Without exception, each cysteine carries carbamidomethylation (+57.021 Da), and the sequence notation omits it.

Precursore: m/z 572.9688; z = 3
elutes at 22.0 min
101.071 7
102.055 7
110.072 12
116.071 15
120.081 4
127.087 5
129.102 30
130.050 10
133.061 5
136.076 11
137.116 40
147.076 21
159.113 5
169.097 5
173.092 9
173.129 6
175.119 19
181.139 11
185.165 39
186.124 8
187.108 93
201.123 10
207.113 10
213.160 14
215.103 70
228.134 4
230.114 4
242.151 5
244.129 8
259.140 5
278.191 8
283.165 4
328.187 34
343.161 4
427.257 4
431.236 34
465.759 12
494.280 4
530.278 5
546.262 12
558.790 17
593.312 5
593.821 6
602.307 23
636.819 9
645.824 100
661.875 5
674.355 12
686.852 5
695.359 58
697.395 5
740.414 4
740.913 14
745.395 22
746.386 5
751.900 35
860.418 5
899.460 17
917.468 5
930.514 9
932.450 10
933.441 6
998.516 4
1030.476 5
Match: DVLVSSGEGKAKDAGQR
Certainty: 0.99
Molecular formula: C70H121N23O27 | Precursor error: +2.5 ppm | Explained intensity: 65% | Cleavages seen: 12 of 16 | Protein: Proliferation-associated protein 2G4 (PA2G4, Q9UQ80) | Protein's organism: Homo sapiens | Order taken from the database: D1-V2, G9-K10, A14-Q16
Peak annotations: 101.071 imm Q, 102.055 imm E, 175.119 y1, 185.165 internal VL-28, 186.124 internal GK, 187.108 a2, 213.160 internal VL, 215.103 b2, 244.129 internal KD, 328.187 b3, 427.257 b4, 431.236 y4, 465.759 y9(2+), 530.278 y10(2+), 546.262 y5, 558.790 y11(2+), 602.307 y12(2+), 636.819 y13-18(2+), 645.824 y13(2+), 674.355 y6, 695.359 y14(2+), 745.395 y7, 751.900 y15(2+), 930.514 y9

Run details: Species: Homo sapiens. Peptide fragmentation: HCD.